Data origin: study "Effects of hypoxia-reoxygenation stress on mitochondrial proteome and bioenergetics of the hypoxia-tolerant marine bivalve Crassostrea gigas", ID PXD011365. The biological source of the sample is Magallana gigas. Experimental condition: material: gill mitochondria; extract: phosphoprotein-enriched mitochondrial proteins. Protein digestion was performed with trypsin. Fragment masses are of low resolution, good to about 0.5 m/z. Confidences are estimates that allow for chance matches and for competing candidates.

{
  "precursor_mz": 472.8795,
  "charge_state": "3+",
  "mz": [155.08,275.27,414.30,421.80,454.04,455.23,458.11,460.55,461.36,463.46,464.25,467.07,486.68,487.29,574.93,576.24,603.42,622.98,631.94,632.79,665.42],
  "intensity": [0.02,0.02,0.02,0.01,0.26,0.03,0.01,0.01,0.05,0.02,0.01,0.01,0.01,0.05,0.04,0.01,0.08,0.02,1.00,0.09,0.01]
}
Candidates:
1. GPGGGEQEEDGEKK: 99%
Modified residues: none
Chemical formula: C56H89N17O26
Calculated monoisotopic mass: 1415.6165 Da
Bond coverage: 6 of 13
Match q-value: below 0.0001
Order taken from the database: G5-E6, Q7-D10, G11-K14
Explained peaks: {"y4": 461.36, "y10 2+": 574.93, "y11 2+": 603.42, "y12 2+": 631.94, "y13 3+": 454.04, "b2": 155.08, "b6": 455.23, "y12-H2O 2+": 622.98}